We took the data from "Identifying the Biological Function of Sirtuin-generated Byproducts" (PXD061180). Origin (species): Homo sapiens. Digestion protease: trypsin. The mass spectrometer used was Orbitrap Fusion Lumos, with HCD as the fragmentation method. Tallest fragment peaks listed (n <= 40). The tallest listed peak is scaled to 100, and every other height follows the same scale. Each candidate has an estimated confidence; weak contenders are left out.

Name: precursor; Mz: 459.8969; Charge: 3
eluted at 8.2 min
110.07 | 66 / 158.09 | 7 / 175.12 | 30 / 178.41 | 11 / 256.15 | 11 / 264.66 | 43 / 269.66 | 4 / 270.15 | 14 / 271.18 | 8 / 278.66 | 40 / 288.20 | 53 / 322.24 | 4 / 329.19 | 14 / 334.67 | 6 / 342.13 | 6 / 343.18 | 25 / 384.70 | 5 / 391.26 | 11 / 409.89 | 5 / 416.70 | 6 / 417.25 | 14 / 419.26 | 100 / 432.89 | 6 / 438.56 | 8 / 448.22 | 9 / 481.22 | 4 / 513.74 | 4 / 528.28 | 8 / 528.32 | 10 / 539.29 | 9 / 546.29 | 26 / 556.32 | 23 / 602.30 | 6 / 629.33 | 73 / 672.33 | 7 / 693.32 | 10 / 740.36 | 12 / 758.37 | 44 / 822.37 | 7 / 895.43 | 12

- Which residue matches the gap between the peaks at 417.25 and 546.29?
  Subtraction gives 129.04, which matches the residue mass of glutamate (E) (129.04).

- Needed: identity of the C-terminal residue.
  Arginine, written R.

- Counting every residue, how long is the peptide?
  It has 8 residues.

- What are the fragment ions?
  175.12 y1; 288.20 y2; 417.25 y3; 546.29 y4; 693.32 y5; 822.37 y6; 419.26 b1; 556.32 b2; 278.66 b2++; 343.18 b3++; 416.70 b4++; 481.22 b5++; 158.09 y1-NH3; 271.18 y2-NH3; 528.28 y4-H2O; 629.33 y5-CH4SO; 758.37 y6-CH4SO; 895.43 y7-CH4SO; 539.29 b2-NH3; 269.66 b2-H2O++; 270.15 b2-NH3++; 334.67 b3-NH3++; 391.26 a1; 528.32 a2; 438.56 precursor-CH4SO+++; 110.07 immonium H

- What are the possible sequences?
  (+304.21)-NHEM(+15.99)EEIR - 0.99

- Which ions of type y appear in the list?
  y1, y2, y3, y4, y5 and y6.

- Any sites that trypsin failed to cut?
  Missed cleavages: none.

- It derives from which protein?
  Structural maintenance of chromosomes protein 1A (SMC1A, Q14683), residues 888 to 895.